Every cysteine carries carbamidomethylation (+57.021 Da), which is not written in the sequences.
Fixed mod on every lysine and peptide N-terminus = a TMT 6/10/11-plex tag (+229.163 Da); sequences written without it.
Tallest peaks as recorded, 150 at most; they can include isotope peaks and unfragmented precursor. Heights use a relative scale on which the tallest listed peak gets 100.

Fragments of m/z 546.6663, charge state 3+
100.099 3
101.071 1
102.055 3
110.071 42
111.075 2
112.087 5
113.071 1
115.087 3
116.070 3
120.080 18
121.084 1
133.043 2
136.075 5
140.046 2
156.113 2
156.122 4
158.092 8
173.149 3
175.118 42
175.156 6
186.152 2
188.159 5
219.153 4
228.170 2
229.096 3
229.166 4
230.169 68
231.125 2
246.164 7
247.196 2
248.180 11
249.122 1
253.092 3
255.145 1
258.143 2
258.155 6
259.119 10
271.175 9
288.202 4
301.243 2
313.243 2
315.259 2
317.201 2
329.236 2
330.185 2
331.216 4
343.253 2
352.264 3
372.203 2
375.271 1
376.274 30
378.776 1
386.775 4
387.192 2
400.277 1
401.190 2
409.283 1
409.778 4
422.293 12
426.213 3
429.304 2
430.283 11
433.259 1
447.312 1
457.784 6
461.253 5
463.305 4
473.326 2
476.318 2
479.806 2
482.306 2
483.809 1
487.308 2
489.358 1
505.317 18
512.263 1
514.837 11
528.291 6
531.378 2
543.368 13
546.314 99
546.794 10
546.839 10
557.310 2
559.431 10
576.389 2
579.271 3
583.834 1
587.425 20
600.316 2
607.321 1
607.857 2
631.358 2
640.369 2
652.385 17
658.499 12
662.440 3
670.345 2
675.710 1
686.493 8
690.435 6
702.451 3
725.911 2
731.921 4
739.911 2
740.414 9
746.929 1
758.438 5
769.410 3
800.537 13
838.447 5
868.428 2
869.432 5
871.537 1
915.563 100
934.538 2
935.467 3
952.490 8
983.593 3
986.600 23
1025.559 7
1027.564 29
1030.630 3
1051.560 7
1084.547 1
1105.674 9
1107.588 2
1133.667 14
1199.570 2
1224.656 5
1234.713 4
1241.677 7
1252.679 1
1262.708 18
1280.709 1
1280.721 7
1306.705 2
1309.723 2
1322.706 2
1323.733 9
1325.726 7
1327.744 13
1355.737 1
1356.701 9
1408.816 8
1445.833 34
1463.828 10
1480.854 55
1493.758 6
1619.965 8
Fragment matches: 376.274 (y1 +K) | 505.317 (y2 +E) | 652.385 (y3 +F) | 838.447 (y5 +DA) | 952.490 (y6 +N) | 1051.560 (y7 +V) | 587.425 (b1 +K) | 686.493 (b2 +V) | 800.537 (b3 +N) | 915.563 (b4 +D) | 986.600 (b5 +A) | 1133.667 (b6 +F) | 1262.708 (b7 +E) | 487.308 (y2-H2O) | 935.467 (y6-NH3) | 559.431 (a1) | 658.499 (a2) | 1105.674 (a6) | 1234.713 (a7) | 102.055 (Imm-E) | 120.080 (Imm-F) | 230.169 (tag ion) | 121.084 (Imm-F M+1)
Likeliest peptide: KVNDAFEK (99%)
Formula: C66[13C]12H127N14[15N]3O20; Precursor mass error: +0.8 ppm; Backbone bonds with an ion: 7 of 7

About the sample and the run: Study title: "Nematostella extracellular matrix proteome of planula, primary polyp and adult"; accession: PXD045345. The sample comes from Nematostella vectensis. The sample: material: decellularized mesoglea (extracellular matrix). Digestion: trypsin. The measurements were made on Q Exactive.